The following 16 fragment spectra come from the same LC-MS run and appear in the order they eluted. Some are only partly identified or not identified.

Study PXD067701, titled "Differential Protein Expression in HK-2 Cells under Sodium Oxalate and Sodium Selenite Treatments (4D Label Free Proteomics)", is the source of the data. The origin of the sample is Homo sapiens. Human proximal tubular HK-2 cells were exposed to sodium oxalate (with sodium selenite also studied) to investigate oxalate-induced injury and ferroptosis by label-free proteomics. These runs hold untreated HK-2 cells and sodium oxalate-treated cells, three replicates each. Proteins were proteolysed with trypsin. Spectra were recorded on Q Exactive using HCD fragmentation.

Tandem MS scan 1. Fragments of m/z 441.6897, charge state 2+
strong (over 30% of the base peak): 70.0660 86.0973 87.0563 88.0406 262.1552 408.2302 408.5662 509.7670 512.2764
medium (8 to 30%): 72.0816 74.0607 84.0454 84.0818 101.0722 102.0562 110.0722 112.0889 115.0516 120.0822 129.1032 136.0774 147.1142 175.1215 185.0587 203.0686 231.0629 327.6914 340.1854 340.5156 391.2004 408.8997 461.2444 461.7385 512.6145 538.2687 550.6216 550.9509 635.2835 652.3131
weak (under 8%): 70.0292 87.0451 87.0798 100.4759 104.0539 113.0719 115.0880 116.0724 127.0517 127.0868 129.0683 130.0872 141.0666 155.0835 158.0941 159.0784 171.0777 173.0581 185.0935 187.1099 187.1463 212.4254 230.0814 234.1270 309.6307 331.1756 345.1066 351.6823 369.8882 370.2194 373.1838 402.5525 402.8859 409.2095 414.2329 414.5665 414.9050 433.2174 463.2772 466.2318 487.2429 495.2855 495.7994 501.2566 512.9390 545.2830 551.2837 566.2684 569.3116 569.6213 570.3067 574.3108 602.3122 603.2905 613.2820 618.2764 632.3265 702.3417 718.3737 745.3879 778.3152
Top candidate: DDNFESR [95%]
Elemental formula: C35H51N11O16
Intensity explained: 29%
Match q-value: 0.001
Order taken from the database: none
Fragment annotation:
mz,ion
88.04,a1
87.06,immonium N
262.16,y2
175.12,y1
391.20,y3
538.27,y4
120.08,immonium F
652.31,y5
203.07,a2
102.06,immonium E
231.06,b2
84.05,immonium E-H2O
112.09,immonium R-NH3
635.28,y5-NH3
373.18,y3-H2O
158.09,y1-NH3
345.11,b3

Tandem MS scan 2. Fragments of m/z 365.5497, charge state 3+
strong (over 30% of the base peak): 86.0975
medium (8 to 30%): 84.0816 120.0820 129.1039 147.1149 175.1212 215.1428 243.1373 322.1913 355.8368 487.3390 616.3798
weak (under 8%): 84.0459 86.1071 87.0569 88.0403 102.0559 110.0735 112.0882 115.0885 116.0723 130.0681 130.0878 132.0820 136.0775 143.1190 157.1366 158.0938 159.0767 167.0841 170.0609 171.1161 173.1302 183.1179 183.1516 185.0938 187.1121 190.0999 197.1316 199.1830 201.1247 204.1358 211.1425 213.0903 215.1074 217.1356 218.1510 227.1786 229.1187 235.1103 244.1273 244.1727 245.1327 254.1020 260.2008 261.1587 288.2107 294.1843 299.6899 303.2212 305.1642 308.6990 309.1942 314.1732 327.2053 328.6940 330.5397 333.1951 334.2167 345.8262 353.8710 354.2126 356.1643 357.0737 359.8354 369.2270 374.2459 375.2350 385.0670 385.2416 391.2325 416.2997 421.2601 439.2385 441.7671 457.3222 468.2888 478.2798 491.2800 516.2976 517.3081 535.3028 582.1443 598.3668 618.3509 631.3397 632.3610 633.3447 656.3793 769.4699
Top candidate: DPIISTHLAK [50%]; or none of these [50%]
Fragment annotation:
mz,ion
86.10,immonium L/I
322.19,HLA internal
129.10,y1-H2O
147.11,y1
84.08,immonium K-NH3
656.38,y6
110.07,immonium H
185.09,a2
88.04,a1
130.09,y1-NH3
327.21,y9³⁺
328.69,y6²⁺
201.12,y2-NH3
213.09,b2
439.24,b8²⁺
218.15,y2
385.24,y7²⁺
769.47,y7
468.29,y4
441.77,y8²⁺

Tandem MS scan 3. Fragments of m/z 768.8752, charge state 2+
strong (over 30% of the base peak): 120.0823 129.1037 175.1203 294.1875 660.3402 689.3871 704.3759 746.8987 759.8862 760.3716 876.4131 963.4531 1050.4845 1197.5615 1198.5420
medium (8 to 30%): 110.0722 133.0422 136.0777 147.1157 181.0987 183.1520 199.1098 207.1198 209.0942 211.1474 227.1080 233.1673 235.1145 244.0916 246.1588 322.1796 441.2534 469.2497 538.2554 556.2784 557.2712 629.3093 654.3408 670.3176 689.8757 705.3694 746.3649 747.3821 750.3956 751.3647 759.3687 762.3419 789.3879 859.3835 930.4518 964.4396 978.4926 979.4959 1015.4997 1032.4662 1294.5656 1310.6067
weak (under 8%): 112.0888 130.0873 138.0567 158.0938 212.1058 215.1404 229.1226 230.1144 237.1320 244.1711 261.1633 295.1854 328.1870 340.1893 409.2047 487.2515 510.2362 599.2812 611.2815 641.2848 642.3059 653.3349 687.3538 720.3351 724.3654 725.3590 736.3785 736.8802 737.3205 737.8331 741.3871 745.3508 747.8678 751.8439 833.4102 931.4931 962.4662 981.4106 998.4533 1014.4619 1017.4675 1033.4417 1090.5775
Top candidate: EPIFSSSEPTSEAR [99%]
Elemental formula: C65H101N17O26
Intensity explained: 47%
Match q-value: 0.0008
Order taken from the database: E1-P2, P9-E12
Fragment annotation:
mz,ion
1050.48,y10
660.34,y6
963.45,y9
1197.56,y11
120.08,immonium F
760.37,p-NH3²⁺
876.41,y8
175.12,y1
209.09,b2-H2O
469.25,b4-H2O
789.39,y7
322.18,b3-H2O
199.11,a2
246.16,y2
556.28,b5-H2O
233.17,IF-CO internal
227.11,b2
1310.61,y12
183.15,PI-CO internal
211.15,PI internal
859.38,b8-H2O
1032.47,y10-H2O
1033.44,y10-NH3
487.25,b4
261.16,IF internal
158.09,y1-NH3
112.09,immonium R-NH3
599.28,y11²⁺
340.19,b3

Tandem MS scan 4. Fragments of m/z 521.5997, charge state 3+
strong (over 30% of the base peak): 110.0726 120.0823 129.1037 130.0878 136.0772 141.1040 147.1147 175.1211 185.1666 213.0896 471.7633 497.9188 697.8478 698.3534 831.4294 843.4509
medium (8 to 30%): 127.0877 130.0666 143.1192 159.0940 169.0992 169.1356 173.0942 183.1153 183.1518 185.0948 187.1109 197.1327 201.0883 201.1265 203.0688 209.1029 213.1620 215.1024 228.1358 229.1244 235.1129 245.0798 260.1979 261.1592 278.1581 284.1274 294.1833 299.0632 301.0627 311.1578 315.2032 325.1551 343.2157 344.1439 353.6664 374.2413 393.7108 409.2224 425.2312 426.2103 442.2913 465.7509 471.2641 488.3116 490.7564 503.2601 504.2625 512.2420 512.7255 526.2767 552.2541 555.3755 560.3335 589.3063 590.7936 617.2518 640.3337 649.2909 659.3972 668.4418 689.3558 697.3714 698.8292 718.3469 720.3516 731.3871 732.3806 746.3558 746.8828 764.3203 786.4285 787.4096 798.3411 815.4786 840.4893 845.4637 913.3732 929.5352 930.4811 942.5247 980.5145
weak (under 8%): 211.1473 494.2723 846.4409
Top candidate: APDVEAHGPEWNLK [99%]
Elemental formula: C70H103N19O22
Intensity explained: 40%
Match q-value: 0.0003
Order taken from the database: none
Fragment annotation:
mz,ion
129.10,y1-H2O
147.11,y1
110.07,immonium H
497.92,y13³⁺
698.35,y12²⁺ iso1
697.85,y12²⁺
843.45,y7
130.09,y1-NH3
141.10,a2
640.33,y11²⁺
490.76,y8²⁺
786.43,y6
526.28,y9²⁺
169.10,b2
260.20,y2
512.24,b5
560.33,y4
689.36,y5
159.09,immonium W
980.51,y8
590.79,y10²⁺
720.35,b7
374.24,y3
284.13,b3
393.71,y6²⁺

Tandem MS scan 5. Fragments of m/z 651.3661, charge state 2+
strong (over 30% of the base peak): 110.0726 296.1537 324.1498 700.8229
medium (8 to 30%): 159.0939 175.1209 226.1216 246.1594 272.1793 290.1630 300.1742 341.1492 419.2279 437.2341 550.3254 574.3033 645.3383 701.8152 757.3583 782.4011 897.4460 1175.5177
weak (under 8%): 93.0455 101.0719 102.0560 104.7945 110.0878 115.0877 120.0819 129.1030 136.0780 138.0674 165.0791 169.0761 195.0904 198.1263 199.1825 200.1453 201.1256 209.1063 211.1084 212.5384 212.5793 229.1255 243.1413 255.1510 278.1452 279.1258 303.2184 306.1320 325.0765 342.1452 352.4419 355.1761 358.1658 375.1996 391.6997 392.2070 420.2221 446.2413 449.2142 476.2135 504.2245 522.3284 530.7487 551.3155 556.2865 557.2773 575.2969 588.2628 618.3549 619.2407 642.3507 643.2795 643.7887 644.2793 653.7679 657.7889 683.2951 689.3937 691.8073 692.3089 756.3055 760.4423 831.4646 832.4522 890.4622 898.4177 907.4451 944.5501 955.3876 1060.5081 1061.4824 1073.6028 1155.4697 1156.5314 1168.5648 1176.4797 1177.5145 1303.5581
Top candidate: EVELAAALSDKR [70%]; or none of these [30%]
Fragment annotation:
mz,ion
175.12,y1
760.44,y7
831.46,y8
358.17,b3
303.22,y2
201.13,a2
944.55,y9
1073.60,y10
642.35,p-H2O²⁺
618.35,y5
689.39,y6
211.11,b2-H2O
102.06,a1

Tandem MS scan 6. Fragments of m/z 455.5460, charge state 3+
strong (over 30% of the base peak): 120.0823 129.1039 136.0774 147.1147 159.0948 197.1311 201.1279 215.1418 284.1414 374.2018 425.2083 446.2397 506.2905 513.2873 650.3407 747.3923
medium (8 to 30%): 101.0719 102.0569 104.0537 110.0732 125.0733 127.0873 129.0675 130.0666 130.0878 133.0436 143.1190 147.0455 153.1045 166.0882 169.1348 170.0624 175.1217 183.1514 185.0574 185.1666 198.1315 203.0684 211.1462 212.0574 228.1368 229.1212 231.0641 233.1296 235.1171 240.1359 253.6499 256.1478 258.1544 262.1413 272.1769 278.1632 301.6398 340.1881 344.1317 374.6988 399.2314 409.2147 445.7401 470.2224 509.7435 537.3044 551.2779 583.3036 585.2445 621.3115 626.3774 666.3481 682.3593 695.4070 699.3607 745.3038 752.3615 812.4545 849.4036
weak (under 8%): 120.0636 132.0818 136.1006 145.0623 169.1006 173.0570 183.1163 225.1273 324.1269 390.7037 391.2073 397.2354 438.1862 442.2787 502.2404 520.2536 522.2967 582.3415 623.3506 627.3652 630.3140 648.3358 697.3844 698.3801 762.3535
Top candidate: DDVWPMDPHPR [99%]
Elemental formula: C60H85N17O18S
Intensity explained: 18%
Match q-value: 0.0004
Order taken from the database: V3-W4, P8-H9
Fragment annotation:
mz,ion
506.29,y4
159.09,immonium W
425.21,y7²⁺
110.07,immonium H
175.12,y1
231.06,b2
272.18,y2
253.65,y4²⁺
621.31,y5
849.40,y7
203.07,a2
752.36,y6
509.74,y8-NH3²⁺
104.05,immonium M

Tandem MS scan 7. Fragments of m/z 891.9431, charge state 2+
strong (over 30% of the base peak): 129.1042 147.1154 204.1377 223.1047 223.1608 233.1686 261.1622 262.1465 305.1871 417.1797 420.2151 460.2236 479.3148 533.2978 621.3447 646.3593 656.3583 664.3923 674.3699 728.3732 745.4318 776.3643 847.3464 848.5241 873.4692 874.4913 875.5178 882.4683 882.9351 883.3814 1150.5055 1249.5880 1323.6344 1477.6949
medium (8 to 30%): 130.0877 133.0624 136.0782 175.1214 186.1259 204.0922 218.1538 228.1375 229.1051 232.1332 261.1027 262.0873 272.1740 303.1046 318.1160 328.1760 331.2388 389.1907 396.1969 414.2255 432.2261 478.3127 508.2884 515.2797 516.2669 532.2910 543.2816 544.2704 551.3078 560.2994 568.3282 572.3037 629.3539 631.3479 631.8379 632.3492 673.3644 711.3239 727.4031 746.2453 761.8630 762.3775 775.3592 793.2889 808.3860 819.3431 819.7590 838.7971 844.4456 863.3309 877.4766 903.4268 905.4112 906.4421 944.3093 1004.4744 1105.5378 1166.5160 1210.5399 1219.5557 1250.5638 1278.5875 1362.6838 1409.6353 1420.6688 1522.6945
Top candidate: EEFDRLDSSAVLDTGK picked at isotope +1 [90%]
Elemental formula: C75H120N20O30
Intensity explained: 23%
Order taken from the database: E1-D4, R5-D7, S8-A10
Fragment annotation:
mz,ion
305.19,y3
882.94,p-NH3²⁺
147.12,y1
129.10,y1-H2O
1477.69,b13
533.30,y5
204.14,y2
1150.51,b10
1249.59,b11
420.22,y4
1362.68,b12
905.41,b7
130.09,y1-NH3
516.27,y5-NH3
631.35,y12²⁺
877.48,y9
186.13,y2-H2O
515.28,y5-H2O
532.29,FDRL internal

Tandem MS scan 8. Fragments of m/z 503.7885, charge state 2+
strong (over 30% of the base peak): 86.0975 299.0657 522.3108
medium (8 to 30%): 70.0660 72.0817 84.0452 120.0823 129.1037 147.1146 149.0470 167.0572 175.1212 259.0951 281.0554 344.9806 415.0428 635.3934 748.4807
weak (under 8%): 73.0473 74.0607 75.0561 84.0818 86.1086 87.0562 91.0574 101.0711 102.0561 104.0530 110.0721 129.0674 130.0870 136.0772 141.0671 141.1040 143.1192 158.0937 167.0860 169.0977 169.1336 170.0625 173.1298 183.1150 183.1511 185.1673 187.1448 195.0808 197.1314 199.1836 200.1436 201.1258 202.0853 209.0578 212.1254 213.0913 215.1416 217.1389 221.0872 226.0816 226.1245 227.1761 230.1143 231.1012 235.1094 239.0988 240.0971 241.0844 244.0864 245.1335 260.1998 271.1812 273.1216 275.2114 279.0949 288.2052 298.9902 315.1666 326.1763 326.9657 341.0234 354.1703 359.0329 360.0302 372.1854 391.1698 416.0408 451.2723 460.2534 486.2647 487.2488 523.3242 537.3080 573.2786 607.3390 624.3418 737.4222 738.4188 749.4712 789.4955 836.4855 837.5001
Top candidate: EELIAYLR [99%]
Elemental formula: C46H75N11O14
Intensity explained: 39%
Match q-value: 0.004
Order taken from the database: none
Fragment annotation:
mz,ion
86.10,immonium L/I
522.31,y4
175.12,y1
635.39,y5
84.05,immonium E-H2O
259.10,b2
748.48,y6
231.10,a2
102.06,a1
451.27,y3
136.08,immonium Y
241.08,b2-H2O
354.17,b3-H2O
288.21,y2
372.19,b3
271.18,y2-NH3
158.09,y1-NH3

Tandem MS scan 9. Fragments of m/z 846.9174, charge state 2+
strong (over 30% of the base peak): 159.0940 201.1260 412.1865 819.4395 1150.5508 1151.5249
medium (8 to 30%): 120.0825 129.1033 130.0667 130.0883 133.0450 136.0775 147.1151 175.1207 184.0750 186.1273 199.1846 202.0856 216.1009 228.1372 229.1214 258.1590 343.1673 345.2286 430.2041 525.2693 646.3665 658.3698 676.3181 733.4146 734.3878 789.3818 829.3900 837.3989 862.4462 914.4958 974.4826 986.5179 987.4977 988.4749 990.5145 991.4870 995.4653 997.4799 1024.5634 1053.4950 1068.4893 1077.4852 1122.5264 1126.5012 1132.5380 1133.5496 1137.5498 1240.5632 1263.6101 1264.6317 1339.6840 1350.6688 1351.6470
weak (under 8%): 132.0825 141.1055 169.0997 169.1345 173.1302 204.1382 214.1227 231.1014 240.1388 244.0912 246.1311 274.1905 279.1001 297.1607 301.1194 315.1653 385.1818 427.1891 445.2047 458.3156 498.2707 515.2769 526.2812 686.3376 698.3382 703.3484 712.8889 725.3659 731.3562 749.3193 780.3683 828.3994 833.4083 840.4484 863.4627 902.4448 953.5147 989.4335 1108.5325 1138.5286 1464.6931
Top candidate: DINSIC(cam)QESGMLAVR [99%]
Elemental formula: C68H117N21O25S2
Intensity explained: 34%
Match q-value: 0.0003
Order taken from the database: G10-M11
Fragment annotation:
mz,ion
1150.55,y10
412.19,b4-H2O
201.13,a2
175.12,y1
733.41,y7
990.51,y9
229.12,b2
1350.67,y12
862.45,y8
343.17,b3
1263.61,y11
646.37,y6
430.20,b4
345.23,y3
789.38,y14²⁺
525.27,b5-H2O
1132.54,y10-H2O
133.05,immonium C(cam)
1464.69,y13
315.17,a3
274.19,y2
458.32,y4

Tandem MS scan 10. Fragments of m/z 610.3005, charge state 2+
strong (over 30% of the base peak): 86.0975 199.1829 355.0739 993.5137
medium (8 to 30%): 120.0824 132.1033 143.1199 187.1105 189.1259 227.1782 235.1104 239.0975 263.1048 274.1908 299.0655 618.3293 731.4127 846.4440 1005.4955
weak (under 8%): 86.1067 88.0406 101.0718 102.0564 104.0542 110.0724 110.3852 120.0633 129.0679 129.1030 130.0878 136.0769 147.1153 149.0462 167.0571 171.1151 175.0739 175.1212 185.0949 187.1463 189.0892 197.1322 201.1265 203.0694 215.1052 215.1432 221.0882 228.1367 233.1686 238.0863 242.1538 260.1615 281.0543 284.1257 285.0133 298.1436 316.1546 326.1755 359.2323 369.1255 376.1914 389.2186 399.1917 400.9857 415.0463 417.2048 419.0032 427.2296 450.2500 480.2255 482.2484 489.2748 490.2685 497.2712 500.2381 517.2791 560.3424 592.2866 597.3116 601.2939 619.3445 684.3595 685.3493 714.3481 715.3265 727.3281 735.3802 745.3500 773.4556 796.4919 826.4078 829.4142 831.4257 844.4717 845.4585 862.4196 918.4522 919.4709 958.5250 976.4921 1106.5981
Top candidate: DVSSFSFFQR [85%]; or none of these [15%]
Elemental formula: C56H78N14O17
Intensity explained: 15%
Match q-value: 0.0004
Order taken from the database: D1-V2, F8-Q9
Fragment annotation:
mz,ion
120.08,immonium F
187.11,a2
1005.50,y8
175.12,y1
684.36,y5
215.11,b2
831.43,y6
918.45,y7
601.29,p-H2O²⁺
101.07,immonium Q
597.31,y4
450.25,y3
284.13,b3-H2O
88.04,a1

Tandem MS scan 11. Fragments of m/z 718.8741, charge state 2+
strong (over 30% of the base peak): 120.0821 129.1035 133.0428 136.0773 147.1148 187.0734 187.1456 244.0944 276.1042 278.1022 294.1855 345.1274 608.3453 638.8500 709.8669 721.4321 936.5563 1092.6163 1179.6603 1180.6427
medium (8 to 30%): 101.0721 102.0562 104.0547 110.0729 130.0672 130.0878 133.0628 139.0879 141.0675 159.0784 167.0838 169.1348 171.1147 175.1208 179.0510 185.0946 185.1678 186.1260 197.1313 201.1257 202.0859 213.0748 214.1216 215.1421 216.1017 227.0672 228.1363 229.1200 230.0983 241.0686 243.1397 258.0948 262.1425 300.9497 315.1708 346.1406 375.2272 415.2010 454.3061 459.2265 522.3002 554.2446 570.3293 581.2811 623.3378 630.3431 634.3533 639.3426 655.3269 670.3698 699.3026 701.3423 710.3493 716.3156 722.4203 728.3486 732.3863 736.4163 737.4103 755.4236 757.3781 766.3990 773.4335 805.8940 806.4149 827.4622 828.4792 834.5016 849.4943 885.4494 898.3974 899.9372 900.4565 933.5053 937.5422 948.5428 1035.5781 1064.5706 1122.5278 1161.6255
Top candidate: C(cam)PSGSNIISNLFK [99%]
Elemental formula: C62H101N17O20S
Intensity explained: 37%
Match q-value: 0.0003
Order taken from the database: S9-L11
Fragment annotation:
mz,ion
120.08,immonium F
1179.66,y11
608.35,y5
147.11,y1
721.43,y6
129.10,y1-H2O
294.19,y2
709.87,p-H2O²⁺
638.85,y12²⁺
345.13,b3
1092.62,y10
133.04,a1
710.35,p-NH3²⁺
258.09,b2
130.09,y1-NH3
1035.58,y9
230.10,a2
948.54,y8
716.32,b7
834.50,y7
346.14,SGSN internal
1161.63,y11-H2O
315.17,SNI internal
630.34,y12-NH3²⁺
898.40,b9-H2O

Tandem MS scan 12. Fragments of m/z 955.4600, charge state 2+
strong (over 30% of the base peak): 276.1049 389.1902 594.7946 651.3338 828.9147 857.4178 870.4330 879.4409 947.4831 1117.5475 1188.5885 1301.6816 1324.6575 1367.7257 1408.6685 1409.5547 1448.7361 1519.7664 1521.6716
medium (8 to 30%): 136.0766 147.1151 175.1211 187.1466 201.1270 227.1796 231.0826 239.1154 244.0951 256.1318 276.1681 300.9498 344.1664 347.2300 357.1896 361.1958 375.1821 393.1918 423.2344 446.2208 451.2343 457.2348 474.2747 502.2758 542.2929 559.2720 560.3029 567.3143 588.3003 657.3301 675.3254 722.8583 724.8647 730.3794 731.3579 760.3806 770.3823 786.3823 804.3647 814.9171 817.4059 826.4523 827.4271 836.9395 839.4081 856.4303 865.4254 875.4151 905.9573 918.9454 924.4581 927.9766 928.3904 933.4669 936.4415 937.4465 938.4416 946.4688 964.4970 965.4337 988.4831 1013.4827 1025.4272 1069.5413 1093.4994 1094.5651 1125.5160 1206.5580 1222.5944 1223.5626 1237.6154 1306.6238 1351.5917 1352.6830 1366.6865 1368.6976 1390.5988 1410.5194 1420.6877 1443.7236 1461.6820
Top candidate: SGMLLGEEEFSYGYSLK [85%]; or none of these [15%]
Elemental formula: C86H128N18O29S
Intensity explained: 17%
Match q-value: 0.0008
Order taken from the database: S1-M3, G13-Y14, S15-L16
Fragment annotation:
mz,ion
276.10,b3
389.19,b4
1222.59,y10
964.50,y8
817.41,y7
567.31,y5
1093.50,b10
1351.59,y11
361.20,a4
136.08,immonium Y
147.12,y1
730.38,y6
1390.60,y12-H2O
946.47,y8-H2O
474.27,a5
347.23,y3
502.28,b5
928.39,b9-H2O

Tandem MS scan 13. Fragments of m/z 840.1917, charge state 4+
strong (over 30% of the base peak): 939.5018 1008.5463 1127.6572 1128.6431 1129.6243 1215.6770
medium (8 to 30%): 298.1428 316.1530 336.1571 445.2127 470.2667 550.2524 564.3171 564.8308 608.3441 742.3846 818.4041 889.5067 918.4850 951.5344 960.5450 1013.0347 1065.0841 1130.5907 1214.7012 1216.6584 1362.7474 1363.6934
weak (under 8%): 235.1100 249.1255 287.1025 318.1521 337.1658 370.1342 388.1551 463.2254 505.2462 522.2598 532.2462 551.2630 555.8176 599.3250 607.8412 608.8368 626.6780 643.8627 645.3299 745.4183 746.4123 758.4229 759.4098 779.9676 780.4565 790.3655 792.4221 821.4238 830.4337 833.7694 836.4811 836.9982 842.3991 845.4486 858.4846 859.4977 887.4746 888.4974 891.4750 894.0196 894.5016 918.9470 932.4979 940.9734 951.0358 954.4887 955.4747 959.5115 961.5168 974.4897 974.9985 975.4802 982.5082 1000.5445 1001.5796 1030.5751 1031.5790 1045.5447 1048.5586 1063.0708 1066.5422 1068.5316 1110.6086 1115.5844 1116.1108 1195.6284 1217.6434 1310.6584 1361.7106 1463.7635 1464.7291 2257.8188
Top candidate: LSAMHGLIMGGLEVISITDNTPIPHNGC(cam)RPR picked at isotope +1 [30%]; or LSAMHGLIMGGLEVISITDNTPIPHN(deam)GC(cam)RPR [20%]; or LSAMHGLIMGGLEVISITDN(deam)TPIPHNGC(cam)RPR [5%]; or none of these [45%]
Fragment annotation (first sequence):
mz,ion
975.00,y17²⁺ iso1
1310.66,b13
1068.53,b11
645.33,y5
954.49,b9
974.49,y17²⁺

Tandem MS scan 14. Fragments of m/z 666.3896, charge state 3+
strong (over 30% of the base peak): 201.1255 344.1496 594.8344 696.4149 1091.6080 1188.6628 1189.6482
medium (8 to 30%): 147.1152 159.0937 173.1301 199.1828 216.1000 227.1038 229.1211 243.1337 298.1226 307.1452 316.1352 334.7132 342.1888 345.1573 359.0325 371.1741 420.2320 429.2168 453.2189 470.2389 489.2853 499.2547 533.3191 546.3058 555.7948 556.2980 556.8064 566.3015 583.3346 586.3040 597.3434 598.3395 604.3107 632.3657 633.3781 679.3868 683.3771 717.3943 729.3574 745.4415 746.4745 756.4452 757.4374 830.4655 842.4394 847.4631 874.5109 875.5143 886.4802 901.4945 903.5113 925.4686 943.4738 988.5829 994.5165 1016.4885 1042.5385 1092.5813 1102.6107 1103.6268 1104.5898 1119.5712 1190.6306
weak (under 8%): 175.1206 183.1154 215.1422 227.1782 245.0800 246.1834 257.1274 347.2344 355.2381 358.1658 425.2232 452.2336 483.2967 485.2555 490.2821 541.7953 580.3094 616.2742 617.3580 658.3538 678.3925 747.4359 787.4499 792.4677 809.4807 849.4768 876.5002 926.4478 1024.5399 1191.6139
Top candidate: LIQQNVIPPFC(cam)NLLTVK [99%]
Elemental formula: C92H153N23O24S
Intensity explained: 30%
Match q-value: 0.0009
Order taken from the database: P9-L14
Fragment annotation:
mz,ion
594.83,y10²⁺
1188.66,y10
696.41,b6
1091.61,y9
597.34,b5
147.12,y1
546.31,y9²⁺
679.39,b6-NH3
199.18,a2
470.24,QQNV internal
371.17,QQN internal
830.47,y7-NH3
580.31,b5-NH3
246.18,y2
227.18,b2
355.24,b3
347.23,y3
678.39,b6-H2O
792.47,b7-NH3
483.30,b4

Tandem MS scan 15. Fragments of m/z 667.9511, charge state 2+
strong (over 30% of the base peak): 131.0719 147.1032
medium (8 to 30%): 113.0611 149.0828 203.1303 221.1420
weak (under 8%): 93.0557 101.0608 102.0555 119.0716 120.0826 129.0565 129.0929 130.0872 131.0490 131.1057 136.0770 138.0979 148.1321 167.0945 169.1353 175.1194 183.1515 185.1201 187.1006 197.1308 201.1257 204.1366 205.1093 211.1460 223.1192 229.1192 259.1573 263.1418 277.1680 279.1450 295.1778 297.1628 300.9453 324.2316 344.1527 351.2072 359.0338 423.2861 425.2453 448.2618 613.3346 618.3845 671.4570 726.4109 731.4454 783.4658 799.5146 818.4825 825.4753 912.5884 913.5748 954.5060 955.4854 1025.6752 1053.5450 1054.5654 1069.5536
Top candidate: VPILLQGLAVLAK [65%]; or none of these [35%]
Fragment annotation:
mz,ion
197.13,b2
1025.68,y10
201.13,y2-NH3
912.59,y9
799.51,y8
169.14,a2
671.46,y7
130.09,y1-NH3

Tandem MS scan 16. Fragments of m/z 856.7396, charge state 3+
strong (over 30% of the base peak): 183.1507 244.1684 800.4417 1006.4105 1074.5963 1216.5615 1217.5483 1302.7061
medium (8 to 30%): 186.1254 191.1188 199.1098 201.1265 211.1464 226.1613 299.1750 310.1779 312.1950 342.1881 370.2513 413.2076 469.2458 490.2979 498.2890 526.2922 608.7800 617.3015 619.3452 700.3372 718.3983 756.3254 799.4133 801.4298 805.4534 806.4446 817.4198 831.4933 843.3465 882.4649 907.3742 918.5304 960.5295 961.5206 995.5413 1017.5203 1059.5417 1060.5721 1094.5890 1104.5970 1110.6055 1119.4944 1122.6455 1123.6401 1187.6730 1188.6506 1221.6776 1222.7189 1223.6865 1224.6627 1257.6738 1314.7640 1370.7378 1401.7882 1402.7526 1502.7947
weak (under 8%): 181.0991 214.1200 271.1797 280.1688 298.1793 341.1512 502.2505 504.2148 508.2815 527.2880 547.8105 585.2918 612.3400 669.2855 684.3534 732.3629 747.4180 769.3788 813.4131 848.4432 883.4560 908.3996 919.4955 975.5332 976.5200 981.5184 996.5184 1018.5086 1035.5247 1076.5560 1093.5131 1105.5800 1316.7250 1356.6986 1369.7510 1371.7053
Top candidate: GAVAGGLIQDLDNC(cam)SVMAVDC(cam)EDR picked at isotope +3 [30%]; or none of these [70%]
Fragment annotation:
mz,ion
413.21,b6
526.29,b7
882.46,b10
995.54,b11
299.18,b4
508.28,b7-H2O